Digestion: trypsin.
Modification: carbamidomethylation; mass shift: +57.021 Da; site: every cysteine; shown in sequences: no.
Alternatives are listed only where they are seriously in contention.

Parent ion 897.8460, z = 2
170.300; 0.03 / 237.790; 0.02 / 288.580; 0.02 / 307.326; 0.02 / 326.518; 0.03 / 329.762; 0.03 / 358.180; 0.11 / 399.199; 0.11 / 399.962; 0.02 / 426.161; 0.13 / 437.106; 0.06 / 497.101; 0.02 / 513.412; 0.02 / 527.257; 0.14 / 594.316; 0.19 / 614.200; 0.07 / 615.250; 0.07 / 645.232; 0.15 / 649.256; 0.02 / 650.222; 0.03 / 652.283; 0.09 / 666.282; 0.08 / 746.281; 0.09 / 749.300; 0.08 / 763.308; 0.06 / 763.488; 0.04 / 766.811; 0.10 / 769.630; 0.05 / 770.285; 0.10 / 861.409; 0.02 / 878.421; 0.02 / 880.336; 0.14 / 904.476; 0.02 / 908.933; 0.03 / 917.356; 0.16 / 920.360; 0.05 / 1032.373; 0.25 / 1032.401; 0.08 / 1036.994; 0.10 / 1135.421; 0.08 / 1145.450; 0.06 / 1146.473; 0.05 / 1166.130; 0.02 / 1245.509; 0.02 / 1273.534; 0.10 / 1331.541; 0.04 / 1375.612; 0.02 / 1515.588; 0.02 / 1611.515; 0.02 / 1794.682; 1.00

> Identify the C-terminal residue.
Lysine, symbol K.

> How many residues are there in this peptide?
Peptide length = 14 residues.

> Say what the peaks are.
[(399.20, "y3"), (527.26, "y4"), (650.22, "b6"), (746.28, "b7-NH3"), (763.31, "b7"), (766.81, "y12++"), (770.29, "y5"), (917.36, "y6"), (1032.37, "y7"), (1145.45, "y8"), (1273.53, "y9"), (1515.59, "y12-NH3"), (1794.68, "precursor")]

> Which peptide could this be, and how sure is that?
MMDSGQIDFY[Phospho]QHDK (prob. 0.99)